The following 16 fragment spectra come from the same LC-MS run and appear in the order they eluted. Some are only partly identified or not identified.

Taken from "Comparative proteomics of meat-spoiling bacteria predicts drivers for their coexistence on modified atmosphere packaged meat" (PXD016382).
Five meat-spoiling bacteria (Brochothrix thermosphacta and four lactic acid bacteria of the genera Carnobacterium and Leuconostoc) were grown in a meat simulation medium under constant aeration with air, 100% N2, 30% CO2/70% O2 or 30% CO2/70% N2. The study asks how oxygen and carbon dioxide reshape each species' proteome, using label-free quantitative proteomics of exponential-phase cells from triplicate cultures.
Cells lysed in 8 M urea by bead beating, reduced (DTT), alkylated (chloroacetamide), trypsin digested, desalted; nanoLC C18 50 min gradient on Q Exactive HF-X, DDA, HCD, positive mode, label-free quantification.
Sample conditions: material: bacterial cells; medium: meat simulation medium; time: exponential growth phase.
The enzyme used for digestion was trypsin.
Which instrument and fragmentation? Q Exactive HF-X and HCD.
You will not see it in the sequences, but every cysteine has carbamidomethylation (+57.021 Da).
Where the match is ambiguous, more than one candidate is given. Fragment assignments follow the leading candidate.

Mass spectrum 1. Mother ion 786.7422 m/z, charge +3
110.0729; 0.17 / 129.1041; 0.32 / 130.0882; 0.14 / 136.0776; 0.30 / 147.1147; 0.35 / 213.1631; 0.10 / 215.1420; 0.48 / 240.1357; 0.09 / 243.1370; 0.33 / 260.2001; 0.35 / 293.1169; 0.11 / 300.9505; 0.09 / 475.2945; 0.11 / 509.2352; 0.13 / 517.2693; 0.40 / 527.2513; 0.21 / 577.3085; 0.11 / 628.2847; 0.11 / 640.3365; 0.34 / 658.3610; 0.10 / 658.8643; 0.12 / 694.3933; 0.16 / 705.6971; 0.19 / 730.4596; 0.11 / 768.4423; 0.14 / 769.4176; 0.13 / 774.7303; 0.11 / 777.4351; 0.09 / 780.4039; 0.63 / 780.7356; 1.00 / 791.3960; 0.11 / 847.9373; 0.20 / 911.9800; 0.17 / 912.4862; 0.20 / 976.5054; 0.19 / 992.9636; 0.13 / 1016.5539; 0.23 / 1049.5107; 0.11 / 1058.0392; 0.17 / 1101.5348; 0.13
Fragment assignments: 147.11 = y1, 260.20 = y2, 730.46 = y7, 1016.55 = y10, 577.31 = y11^2, 791.40 = y15^2, 847.94 = y16^2, 911.98 = y17^2, 976.51 = y18^2, 1058.04 = y19^2, 705.70 = y19^3, 243.14 = b2, 992.96 = b18^2, 1049.51 = b19^2, 129.10 = y1-H2O, 130.09 = y1-NH3, 215.14 = a2, 780.40 = prec-H2O^3, 780.74 = prec-NH3^3, 293.12 = internal-YE, 110.07 = H immonium, 136.08 = Y immonium, 912.49 = y17^2 isotope
Possible peptides:
- ELYEKLENQGHGNDGTQALIK with an M+1 precursor: 0.99
Modifications: none
Calculated monoisotopic mass: 2356.1659 Da
From protein: NAD(P)-dependent oxidoreductase (RAK27_07420, A0AAW9K541)
Position in protein: 265-285
Species: Carnobacterium maltaromaticum
Measured neutral mass: 2357.205 Da (M+1 peak)

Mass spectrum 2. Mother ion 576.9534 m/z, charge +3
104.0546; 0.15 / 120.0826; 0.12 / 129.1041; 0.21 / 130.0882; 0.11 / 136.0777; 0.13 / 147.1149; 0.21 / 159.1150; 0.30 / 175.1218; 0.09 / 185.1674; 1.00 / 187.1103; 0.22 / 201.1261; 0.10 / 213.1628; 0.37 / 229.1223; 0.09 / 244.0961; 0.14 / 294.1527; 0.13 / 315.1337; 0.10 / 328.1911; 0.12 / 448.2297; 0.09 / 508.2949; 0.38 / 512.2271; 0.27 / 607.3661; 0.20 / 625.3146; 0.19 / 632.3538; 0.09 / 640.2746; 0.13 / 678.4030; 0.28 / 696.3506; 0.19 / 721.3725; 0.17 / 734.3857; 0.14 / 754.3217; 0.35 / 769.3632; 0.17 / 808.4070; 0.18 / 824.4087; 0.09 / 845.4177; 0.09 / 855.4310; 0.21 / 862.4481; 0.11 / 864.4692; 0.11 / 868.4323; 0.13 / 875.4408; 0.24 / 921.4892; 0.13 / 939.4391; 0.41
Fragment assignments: 147.11 = y1, 734.39 = y6, 862.45 = y7, 640.27 = b6, 754.32 = b7, 129.10 = y1-H2O, 130.09 = y1-NH3, 845.42 = y7-NH3, 104.05 = M immonium
Possible peptides:
- AREN(-17.03)GENIQDEMLVK: 0.35
- something else: 0.65
Measured neutral mass: 1727.838 Da

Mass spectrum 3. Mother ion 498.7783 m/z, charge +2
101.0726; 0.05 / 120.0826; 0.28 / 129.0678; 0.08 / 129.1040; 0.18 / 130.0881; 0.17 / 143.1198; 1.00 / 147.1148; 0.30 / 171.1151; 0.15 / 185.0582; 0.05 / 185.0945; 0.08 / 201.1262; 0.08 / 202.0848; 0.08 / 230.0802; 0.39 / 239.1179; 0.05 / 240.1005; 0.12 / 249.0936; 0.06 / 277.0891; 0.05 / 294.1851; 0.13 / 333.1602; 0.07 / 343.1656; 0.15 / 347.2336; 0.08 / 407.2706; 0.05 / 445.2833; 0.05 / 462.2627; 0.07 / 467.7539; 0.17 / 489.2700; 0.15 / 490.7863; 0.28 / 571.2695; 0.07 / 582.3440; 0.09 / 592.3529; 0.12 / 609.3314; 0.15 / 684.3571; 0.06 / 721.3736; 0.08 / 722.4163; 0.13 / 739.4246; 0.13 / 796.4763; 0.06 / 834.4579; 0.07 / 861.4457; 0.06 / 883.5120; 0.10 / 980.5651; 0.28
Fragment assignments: 147.11 = y1, 294.19 = y2, 407.27 = y3, 592.35 = y5, 739.42 = y6, 129.10 = y1-H2O, 130.09 = y1-NH3, 239.12 = b2-H2O, 240.10 = b2-NH3, 571.27 = b5-H2O, 684.36 = b6-H2O, 101.07 = a1, 489.27 = prec-H2O^2, 333.16 = internal-QFG, 120.08 = F immonium
Possible peptides:
- QQFGQLFK with an M+1 precursor: 0.99
Modifications: none
Calculated monoisotopic mass: 994.5236 Da
From protein: Single-stranded-DNA-specific exonuclease RecJ (recJ, A0AAW9JRD0)
Position in protein: 671-678
Species: Carnobacterium maltaromaticum
Measured neutral mass: 995.542 Da (M+1 peak)

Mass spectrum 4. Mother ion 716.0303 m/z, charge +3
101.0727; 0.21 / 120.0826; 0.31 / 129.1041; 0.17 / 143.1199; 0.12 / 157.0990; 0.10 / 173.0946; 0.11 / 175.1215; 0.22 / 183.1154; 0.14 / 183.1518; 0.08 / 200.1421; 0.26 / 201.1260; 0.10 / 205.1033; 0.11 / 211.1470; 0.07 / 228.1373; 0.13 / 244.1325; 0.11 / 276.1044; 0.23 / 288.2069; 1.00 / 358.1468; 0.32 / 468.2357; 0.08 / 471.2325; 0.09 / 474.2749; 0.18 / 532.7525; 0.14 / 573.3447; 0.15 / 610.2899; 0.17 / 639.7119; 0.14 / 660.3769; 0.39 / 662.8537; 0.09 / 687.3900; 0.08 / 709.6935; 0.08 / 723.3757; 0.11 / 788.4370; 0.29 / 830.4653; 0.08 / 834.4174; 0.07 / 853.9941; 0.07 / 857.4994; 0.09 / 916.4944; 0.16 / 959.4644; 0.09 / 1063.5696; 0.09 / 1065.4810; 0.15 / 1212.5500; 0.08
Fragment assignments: 175.12 = y1, 288.21 = y2, 474.27 = y4, 573.34 = y5, 660.38 = y6, 788.44 = y7, 916.49 = y8, 1063.57 = y9, 959.46 = y16^2, 228.14 = b2, 358.15 = b3-NH3, 471.23 = b4-NH3, 1065.48 = b9-NH3, 532.75 = b9-H2O^2, 1212.55 = b10-NH3, 101.07 = a1, 200.14 = a2, 709.69 = prec-H2O^3, 120.08 = F immonium
Possible peptides:
- QVM(+15.99)LVDHNEFQQSVADIR with an M+1 precursor: 0.99
Modifications: oxidation on M3
Calculated monoisotopic mass: 2144.0321 Da
From protein: Probable manganese-dependent inorganic pyrophosphatase (ppaC, A0AAW9JYZ6)
Position in protein: 70-87
Species: Carnobacterium maltaromaticum
Measured neutral mass: 2145.069 Da (M+1 peak)

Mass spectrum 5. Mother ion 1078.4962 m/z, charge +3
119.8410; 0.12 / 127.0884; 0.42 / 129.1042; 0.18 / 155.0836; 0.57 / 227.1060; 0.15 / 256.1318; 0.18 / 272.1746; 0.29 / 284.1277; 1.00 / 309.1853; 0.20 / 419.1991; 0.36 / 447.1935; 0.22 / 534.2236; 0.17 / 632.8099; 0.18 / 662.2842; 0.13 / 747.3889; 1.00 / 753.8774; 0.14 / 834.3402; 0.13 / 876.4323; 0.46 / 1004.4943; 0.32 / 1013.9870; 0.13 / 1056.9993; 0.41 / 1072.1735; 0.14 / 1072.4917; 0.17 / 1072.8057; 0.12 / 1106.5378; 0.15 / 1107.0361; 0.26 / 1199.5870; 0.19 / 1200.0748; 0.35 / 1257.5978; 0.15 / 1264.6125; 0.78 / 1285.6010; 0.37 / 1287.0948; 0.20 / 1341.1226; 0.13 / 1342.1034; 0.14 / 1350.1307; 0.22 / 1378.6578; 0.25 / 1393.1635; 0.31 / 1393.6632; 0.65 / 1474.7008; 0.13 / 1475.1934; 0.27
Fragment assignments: 272.17 = y2, 747.39 = y6, 876.43 = y7, 1004.49 = y8, 1264.61 = y10, 632.81 = y10^2, 1378.66 = y11, 753.88 = y12^2, 1057.00 = y17^2, 1106.54 = y18^2, 1285.60 = y21^2, 155.08 = b2, 284.13 = b3, 447.19 = b4, 534.22 = b5, 662.28 = b6, 834.34 = b8, 1341.12 = y22-NH3^2, 127.09 = a2, 256.13 = a3, 419.20 = a4, 227.11 = internal-PE, 1107.04 = y18^2 isotope
Possible peptides:
- GPEYSQGDWVSFENEKNPYQEPSYQPR with an M+2 precursor: 0.99
Modifications: none
Calculated monoisotopic mass: 3230.4217 Da
From protein: DUF1700 domain-containing protein (RAK27_15335, A0AAW9JWM1)
Position in protein: 72-98
Species: Carnobacterium maltaromaticum
Measured neutral mass: 3232.467 Da (M+2 peak)

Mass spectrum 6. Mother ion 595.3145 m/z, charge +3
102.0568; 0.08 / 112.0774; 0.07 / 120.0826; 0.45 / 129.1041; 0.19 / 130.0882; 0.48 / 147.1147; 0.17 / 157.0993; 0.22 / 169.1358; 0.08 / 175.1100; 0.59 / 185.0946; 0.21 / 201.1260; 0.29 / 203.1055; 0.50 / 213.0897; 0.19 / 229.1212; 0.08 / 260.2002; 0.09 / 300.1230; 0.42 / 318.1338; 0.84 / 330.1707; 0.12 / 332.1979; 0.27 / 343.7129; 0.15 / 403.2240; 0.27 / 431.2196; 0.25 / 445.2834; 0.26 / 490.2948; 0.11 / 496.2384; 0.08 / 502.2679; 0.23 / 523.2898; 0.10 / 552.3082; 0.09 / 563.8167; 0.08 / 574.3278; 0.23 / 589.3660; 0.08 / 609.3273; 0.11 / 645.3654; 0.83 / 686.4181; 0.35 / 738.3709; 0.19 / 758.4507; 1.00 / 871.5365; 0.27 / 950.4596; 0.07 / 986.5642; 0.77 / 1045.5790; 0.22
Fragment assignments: 147.11 = y1, 260.20 = y2, 490.29 = y4, 589.37 = y5, 686.42 = y6, 343.71 = y6^2, 1045.58 = y9, 523.29 = y9^2, 496.24 = b4, 609.33 = b5, 738.37 = b6, 950.46 = b8, 129.10 = y1-H2O, 130.09 = y1-NH3, 330.17 = internal-VTE, 102.06 = E immonium, 120.08 = F immonium
Possible peptides:
- MIHNLEPDFPVTELK with an M+1 precursor: 0.99
Modifications: none
Calculated monoisotopic mass: 1781.9022 Da
From protein: MarR family winged helix-turn-helix transcriptional regulator (RAK27_03395, A0AAW9K5T4)
Position in protein: 136-150
Species: Carnobacterium maltaromaticum
Measured neutral mass: 1782.922 Da (M+1 peak)

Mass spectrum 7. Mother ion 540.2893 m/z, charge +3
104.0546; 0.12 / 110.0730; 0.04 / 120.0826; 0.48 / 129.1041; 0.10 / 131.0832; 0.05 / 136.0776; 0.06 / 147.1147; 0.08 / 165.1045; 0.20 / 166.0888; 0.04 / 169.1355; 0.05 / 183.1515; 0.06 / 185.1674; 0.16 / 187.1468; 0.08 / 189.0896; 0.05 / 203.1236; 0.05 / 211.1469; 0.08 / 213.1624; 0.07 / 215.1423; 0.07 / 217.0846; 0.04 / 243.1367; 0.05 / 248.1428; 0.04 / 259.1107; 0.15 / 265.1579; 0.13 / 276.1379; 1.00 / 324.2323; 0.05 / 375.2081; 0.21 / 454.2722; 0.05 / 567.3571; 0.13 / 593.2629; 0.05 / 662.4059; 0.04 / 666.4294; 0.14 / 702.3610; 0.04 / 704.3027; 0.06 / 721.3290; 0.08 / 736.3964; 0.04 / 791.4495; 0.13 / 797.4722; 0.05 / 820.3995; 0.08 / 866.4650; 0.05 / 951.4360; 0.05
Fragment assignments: 147.11 = y1, 593.26 = y5, 721.33 = y6, 820.40 = y7, 951.44 = y8, 454.27 = b4, 567.36 = b5, 666.43 = b6, 797.47 = b7, 129.10 = y1-H2O, 704.30 = y6-NH3, 104.05 = M immonium
Possible peptides:
- KDPLIVMVQEDMAK with an M+2 precursor: 0.90
Modifications: none
Calculated monoisotopic mass: 1615.8314 Da
From protein: Ethanolamine ammonia-lyase reactivating factor EutA (eutA, A0AAW9JQH7)
Position in protein: 411-424
Species: Carnobacterium maltaromaticum
Measured neutral mass: 1617.846 Da (M+2 peak)

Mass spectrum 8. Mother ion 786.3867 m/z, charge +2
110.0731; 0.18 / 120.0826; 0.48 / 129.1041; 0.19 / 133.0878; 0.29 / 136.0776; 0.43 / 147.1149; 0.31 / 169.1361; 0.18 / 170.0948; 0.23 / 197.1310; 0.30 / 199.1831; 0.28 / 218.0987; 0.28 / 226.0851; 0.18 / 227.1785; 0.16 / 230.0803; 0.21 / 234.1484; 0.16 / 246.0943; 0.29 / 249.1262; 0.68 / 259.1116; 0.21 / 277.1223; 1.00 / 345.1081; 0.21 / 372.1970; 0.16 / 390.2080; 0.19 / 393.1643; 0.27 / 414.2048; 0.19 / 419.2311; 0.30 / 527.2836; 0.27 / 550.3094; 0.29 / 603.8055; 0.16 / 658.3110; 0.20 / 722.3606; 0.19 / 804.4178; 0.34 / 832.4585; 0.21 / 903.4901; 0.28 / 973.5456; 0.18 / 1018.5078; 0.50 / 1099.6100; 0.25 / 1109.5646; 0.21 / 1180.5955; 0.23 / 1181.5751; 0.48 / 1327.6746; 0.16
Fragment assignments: 147.11 = y1, 234.15 = y2, 419.23 = y4, 1018.51 = y9, 1181.58 = y10, 277.12 = b2, 390.21 = b3, 129.10 = y1-H2O, 259.11 = b2-H2O, 372.20 = b3-H2O, 249.13 = a2, 120.08 = F immonium, 136.08 = Y immonium
Possible peptides:
- EFIYGENWLNASK with an M+1 precursor: 0.90
Modifications: none
Calculated monoisotopic mass: 1569.7464 Da
From protein: Type III restriction-modification system DNA endonuclease res (hsdR, A0A1Z5AXF8)
Position in protein: 520-532
Species: Carnobacterium maltaromaticum
Measured neutral mass: 1570.759 Da (M+1 peak)

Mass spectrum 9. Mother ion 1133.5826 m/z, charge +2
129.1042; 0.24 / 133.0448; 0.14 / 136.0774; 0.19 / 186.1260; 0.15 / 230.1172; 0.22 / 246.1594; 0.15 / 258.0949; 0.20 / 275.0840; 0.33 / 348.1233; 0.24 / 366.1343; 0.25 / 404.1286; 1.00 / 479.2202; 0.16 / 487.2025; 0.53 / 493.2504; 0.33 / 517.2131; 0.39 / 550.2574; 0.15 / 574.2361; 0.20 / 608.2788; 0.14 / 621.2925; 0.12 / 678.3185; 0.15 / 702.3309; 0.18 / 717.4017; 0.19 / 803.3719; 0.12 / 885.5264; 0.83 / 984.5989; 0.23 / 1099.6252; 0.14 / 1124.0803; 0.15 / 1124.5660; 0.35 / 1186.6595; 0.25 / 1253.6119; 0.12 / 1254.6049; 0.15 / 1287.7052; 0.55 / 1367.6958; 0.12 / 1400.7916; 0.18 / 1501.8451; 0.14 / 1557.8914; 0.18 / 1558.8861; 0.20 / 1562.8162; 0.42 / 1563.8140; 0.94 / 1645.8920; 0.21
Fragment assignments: 493.25 = y4, 608.28 = y5, 1253.61 = y11, 1562.82 = y14, 275.08 = b2, 404.13 = b3, 517.21 = b4, 574.24 = b5, 702.33 = b6, 129.10 = y1-H2O, 133.04 = a1, 1254.60 = y11 isotope, 1563.81 = y14 isotope
Possible peptides:
- CNELGKPVITATQMLDSMQK with an M+2 precursor: 0.90
Modifications: only the fixed ones
Calculated monoisotopic mass: 2263.1011 Da
From protein: Pyruvate kinase (pyk, A0AAW9JYQ7)
Position in protein: 267-286
Species: Carnobacterium maltaromaticum
Measured neutral mass: 2265.151 Da (M+2 peak)

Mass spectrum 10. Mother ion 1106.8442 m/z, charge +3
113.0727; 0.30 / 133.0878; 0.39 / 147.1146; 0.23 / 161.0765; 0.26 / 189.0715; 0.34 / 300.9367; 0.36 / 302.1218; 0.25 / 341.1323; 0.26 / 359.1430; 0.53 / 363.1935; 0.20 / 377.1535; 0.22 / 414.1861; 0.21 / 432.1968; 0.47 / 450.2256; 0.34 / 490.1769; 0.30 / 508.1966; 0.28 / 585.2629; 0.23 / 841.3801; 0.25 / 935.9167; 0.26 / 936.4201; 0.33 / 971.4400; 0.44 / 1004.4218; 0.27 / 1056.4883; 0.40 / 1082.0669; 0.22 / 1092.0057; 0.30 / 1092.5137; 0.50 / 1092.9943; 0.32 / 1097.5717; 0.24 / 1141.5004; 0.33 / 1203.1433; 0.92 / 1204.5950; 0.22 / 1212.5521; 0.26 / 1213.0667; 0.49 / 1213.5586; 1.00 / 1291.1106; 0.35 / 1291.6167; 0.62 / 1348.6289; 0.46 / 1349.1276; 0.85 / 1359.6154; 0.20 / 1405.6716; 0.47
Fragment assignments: 147.11 = y1, 363.19 = y3, 450.23 = y4, 841.38 = y7, 1141.50 = y9, 1212.55 = y10, 1359.62 = y11, 935.92 = y16^2, 971.44 = y17^2, 1056.49 = y19^2, 1092.01 = y20^2, 1213.07 = y22^2, 1291.11 = y24^2, 1348.63 = y25^2, 189.07 = b2, 377.15 = b4, 508.20 = b5, 359.14 = b4-H2O, 161.08 = a2, 936.42 = y16^2 isotope, 1092.51 = y20^2 isotope, 1213.56 = y22^2 isotope, 1291.62 = y24^2 isotope, 1349.13 = y25^2 isotope
Possible peptides:
- GMSTMIDGVNQAGIAGGSFYFAHYNNYSSEK with an M+2 precursor: 0.95
Modifications: none
Calculated monoisotopic mass: 3315.4601 Da
From protein: Choloylglycine hydrolase family protein (RAK27_09090, A0AAW9K201)
Position in protein: 59-89
Species: Carnobacterium maltaromaticum
Measured neutral mass: 3317.511 Da (M+2 peak)

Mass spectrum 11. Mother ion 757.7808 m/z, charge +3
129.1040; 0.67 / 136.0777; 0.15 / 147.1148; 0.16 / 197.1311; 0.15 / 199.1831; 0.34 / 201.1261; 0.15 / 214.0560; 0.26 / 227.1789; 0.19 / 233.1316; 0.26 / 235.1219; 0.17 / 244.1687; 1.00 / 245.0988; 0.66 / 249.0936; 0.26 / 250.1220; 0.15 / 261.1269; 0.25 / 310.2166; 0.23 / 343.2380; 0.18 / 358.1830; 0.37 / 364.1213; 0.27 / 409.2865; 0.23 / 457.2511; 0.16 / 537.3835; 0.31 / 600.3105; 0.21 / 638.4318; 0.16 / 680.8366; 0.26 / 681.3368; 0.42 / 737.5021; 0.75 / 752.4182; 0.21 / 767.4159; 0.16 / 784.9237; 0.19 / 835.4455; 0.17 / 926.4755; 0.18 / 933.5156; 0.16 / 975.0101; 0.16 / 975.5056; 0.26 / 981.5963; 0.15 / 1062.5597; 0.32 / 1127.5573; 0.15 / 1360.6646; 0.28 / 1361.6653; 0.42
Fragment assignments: 147.11 = y1, 244.17 = y2, 343.24 = y3, 933.52 = y8, 1062.56 = y9, 201.13 = b2, 638.43 = b6, 737.50 = b7, 981.60 = b9, 129.10 = y1-H2O, 310.22 = internal-PVL, 358.18 = internal-PM(+15.99)L, 409.29 = internal-PVLV, 457.25 = internal-LVPM(+15.99), 600.31 = internal-PM(+15.99)LIE, 136.08 = Y immonium
Possible peptides:
- SLKPVLVPM(+15.99)LIEANEIYVPK with an M+2 precursor: 0.90
Modifications: oxidation on M9
Calculated monoisotopic mass: 2268.2803 Da
From protein: YceD family protein (RAK27_15860, A0AAW9K9A7)
Position in protein: 71-90
Species: Carnobacterium maltaromaticum
Measured neutral mass: 2270.321 Da (M+2 peak)

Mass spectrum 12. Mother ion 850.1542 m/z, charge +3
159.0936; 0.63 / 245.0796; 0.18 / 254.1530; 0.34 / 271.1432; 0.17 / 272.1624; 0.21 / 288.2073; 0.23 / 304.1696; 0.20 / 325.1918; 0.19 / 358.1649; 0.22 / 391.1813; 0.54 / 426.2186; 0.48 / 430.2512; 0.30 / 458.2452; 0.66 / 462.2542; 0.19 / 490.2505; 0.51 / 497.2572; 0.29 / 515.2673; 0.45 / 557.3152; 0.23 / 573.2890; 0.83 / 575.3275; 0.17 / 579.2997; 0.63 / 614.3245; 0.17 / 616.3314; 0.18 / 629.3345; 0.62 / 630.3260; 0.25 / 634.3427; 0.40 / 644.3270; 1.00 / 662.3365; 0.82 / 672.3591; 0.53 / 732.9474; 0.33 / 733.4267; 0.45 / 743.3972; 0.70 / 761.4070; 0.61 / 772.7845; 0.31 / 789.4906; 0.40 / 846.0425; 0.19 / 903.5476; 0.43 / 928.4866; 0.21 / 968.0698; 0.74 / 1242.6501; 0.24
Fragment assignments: 614.32 = y6, 732.95 = b14^2, 789.49 = b15^2, 903.55 = b17^2, 968.07 = b18^2
Possible peptides:
- LGIAQAIIHHPSLLILDEPLNGVD: 0.60
- something else: 0.40
Measured neutral mass: 2547.441 Da

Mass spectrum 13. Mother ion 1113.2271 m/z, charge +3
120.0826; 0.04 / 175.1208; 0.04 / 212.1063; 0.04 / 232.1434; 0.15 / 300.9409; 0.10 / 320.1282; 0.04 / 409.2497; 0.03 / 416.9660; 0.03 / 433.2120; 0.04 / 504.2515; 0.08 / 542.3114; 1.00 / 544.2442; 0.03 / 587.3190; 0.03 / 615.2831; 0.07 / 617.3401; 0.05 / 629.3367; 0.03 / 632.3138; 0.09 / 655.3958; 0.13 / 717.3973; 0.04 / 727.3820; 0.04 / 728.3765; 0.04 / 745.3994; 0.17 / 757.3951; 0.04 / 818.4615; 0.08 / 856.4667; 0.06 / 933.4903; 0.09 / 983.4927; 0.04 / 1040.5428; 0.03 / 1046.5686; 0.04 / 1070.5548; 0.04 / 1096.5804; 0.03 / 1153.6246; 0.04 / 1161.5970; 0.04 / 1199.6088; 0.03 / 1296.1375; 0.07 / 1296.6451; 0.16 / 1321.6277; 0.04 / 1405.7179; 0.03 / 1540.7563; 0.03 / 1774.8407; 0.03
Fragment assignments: 175.12 = y1, 232.14 = y2, 542.31 = y5, 655.40 = y6, 818.46 = y7, 933.49 = y8, 1046.57 = y9, 1161.60 = y10, 1321.63 = y11, 1296.14 = y23^2, 632.31 = b6, 745.40 = b7, 1040.54 = b10, 1153.62 = b11, 615.28 = b6-NH3, 727.38 = b7-H2O, 728.38 = b7-NH3, 717.40 = a7, 212.11 = internal-PN, 320.13 = internal-DGF, 409.25 = internal-LPPT, 433.21 = internal-DGFL, 629.34 = internal-PPTIGY, 120.08 = F immonium, 1296.65 = y23^2 isotope
Possible peptides:
- ALQDGFLPPTIGYQVVDEACDLDYIPNVGR with an M+2 precursor: 0.80
- ALQDGFLPPTIGYQ(+0.98)VVDEACDLDYIPNVGR with an M+1 precursor: 0.10
From protein: 3-oxoacyl-[acyl-carrier-protein] synthase 2 (fabF, A0AAW9K1L4)
Position in protein: 355-384
Species: Carnobacterium maltaromaticum
Measured neutral mass: 3336.659 Da (M+2 peak)

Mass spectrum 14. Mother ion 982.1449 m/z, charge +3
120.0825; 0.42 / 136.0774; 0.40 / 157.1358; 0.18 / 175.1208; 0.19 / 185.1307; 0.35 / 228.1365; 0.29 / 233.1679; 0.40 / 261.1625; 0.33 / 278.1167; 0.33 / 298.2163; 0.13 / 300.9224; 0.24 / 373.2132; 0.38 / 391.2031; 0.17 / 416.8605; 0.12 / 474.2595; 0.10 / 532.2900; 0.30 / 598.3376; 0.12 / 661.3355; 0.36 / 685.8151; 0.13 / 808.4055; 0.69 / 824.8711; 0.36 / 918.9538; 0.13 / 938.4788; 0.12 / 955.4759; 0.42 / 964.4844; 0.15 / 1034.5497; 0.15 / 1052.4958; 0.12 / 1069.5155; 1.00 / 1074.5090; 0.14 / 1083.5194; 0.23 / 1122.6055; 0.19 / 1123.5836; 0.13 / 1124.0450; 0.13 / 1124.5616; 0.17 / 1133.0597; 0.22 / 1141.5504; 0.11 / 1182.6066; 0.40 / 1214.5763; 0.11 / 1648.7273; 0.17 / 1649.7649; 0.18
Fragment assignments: 175.12 = y1, 532.29 = y5, 661.34 = y6, 808.41 = y7, 955.48 = y8, 1069.52 = y9, 1182.61 = y10, 261.16 = b2, 1141.55 = b9, 685.82 = b11^2, 1648.73 = b13, 824.87 = b13^2, 1052.50 = y9-NH3, 233.17 = a2, 228.14 = internal-IN, 278.12 = internal-NY, 120.08 = F immonium, 136.08 = Y immonium
Possible peptides:
- FLYSAFHQFDNYDIINFFESNGVR with an M+1 precursor: 0.90
Modifications: none
Calculated monoisotopic mass: 2942.3664 Da
Measured neutral mass: 2943.413 Da (M+1 peak)

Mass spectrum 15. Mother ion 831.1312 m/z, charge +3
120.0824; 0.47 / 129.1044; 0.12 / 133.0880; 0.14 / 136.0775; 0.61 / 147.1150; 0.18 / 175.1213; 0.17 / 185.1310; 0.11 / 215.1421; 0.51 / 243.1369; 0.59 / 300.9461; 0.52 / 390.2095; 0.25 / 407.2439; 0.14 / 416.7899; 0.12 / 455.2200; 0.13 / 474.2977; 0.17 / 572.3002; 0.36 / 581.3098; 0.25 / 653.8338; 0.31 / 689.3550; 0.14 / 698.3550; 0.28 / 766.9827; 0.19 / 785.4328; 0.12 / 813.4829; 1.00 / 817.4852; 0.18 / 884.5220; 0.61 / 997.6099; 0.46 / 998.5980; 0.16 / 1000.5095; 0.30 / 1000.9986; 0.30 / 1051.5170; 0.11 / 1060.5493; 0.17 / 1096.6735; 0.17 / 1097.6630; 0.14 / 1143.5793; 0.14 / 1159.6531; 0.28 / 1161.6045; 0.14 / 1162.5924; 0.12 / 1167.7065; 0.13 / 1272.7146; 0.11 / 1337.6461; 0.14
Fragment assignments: 147.12 = y1, 474.30 = y4, 813.48 = y7, 407.24 = y7^2, 884.52 = y8, 997.61 = y9, 1096.67 = y10, 1167.71 = y11, 785.43 = b7, 1060.55 = b10, 1161.60 = b11, 581.31 = b11^2, 698.36 = b13^2, 129.10 = y1-H2O, 1143.58 = b11-H2O, 572.30 = b11-H2O^2, 653.83 = b12-H2O^2, 689.36 = b13-H2O^2, 185.13 = internal-LA, 215.14 = internal-TL, 243.14 = internal-EL, 455.22 = internal-PELD, 120.08 = F immonium, 136.08 = Y immonium
Possible peptides:
- TTRPDTLFGATYAVLAPELDLVK: 0.90
Modifications: none
Calculated monoisotopic mass: 2490.3370 Da
From protein: Leucine--tRNA ligase (leuS, A0AAW9K734)
Position in protein: 245-267
Species: Carnobacterium maltaromaticum
Measured neutral mass: 2490.372 Da

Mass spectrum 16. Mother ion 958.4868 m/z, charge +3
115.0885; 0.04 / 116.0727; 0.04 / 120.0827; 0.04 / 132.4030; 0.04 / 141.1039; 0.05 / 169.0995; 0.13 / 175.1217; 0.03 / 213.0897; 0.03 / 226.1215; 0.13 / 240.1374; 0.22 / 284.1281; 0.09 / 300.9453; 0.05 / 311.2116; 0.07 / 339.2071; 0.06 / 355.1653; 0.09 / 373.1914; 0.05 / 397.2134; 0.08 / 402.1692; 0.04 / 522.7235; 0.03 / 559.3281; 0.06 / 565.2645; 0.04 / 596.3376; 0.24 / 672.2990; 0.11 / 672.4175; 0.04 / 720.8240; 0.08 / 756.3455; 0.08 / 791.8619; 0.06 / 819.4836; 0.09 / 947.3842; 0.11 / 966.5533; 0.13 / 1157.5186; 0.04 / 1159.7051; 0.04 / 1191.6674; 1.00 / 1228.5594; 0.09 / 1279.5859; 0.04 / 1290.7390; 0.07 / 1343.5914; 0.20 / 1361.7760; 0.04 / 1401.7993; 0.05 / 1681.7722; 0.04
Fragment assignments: 175.12 = y1, 559.33 = y5, 672.42 = y6, 819.48 = y7, 966.55 = y8, 1191.67 = y10, 596.34 = y10^2, 1290.74 = y11, 1361.78 = y12, 947.38 = b7, 522.72 = b8^2, 1157.52 = b9, 1228.56 = b10, 1343.59 = b11, 672.30 = b11^2, 720.82 = b12^2, 756.35 = b13^2, 791.86 = b14^2, 1279.59 = b11-CH4SO, 141.10 = internal-PA-CO, 169.10 = internal-PA, 213.09 = internal-DP, 226.12 = internal-PQ, 240.14 = internal-PAA, 284.13 = internal-ADP, 339.21 = internal-PAAV, 355.17 = internal-ADPA, 373.19 = internal-PQF, 397.21 = internal-DPLA, 120.08 = F immonium
Possible peptides:
- FVWHM(+15.99)DDPLADPAAVPQFFLAEIAR with an M+1 precursor: 0.95
- FVW(+15.99)HMDDPLADPAAVPQFFLAEIAR with an M+1 precursor: 0.05
Modifications: oxidation on M5
Calculated monoisotopic mass: 2871.4054 Da
From protein: asparagine synthase (glutamine-hydrolyzing) (asnB, A0AAW9JPU1)
Position in protein: 330-354
Species: Carnobacterium maltaromaticum
Measured neutral mass: 2872.439 Da (M+1 peak)